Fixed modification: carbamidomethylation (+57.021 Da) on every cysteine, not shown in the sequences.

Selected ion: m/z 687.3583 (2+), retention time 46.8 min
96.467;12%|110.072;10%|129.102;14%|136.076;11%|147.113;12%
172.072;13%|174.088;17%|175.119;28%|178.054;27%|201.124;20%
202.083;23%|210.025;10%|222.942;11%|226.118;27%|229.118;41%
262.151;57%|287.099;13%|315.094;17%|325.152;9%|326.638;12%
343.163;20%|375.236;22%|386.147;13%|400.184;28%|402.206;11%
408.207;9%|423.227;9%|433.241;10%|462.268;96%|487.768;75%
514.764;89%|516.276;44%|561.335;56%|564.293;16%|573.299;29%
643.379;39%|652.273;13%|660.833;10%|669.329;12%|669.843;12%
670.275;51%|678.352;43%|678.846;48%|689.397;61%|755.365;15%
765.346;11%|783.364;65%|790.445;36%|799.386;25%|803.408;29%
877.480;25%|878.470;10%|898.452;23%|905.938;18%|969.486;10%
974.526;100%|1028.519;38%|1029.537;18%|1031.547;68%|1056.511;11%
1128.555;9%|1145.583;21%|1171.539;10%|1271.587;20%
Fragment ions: y1 at 175.119, y2 at 262.151, y3 at 375.236, y4 at 462.268, y5 at 561.335, y6 at 689.397, y7 at 790.445, y8 at 877.480, y9 at 974.526, y9 2+ at 487.768, y10 at 1031.547, y10 2+ at 516.276, y11 at 1145.583, y11 2+ at 573.299, b2 at 229.118, b3 at 343.163, b4 at 400.184, y11-NH3 at 1128.555, y11-H2O 2+ at 564.293, b3-H2O at 325.152, a2 at 201.124, p-H2O 2+ at 678.352, p-NH3 2+ at 678.846, NG internal at 172.072, DNG internal at 287.099
Best hit: LDNGPSTQVSISR
Estimated probability: 99%
Next best: nothing close
PTMs: none
Formula: C56H96N18O22
Calculated mass: 1372.6947 Da
Precursor mass error: +5.4 ppm
Share of listed intensity explained: 56%
Cleavages seen: 11 of 12
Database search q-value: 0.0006

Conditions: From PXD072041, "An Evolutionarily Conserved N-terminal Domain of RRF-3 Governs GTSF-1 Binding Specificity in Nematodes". Species in the dataset: Caenorhabditis briggsae and Pristionchus pacificus. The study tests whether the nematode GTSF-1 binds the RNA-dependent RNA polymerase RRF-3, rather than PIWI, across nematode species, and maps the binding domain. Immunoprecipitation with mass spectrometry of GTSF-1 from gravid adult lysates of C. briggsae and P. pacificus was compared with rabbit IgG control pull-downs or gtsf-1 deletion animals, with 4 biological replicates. The sample: material: whole animals (gravid adults); genotype: wild type; treatment: IgG control (rabbit IgG); time: adult; extract: immunoprecipitation. Enzyme: trypsin. Fragmentation by HCD; spectra measured on Q Exactive Plus.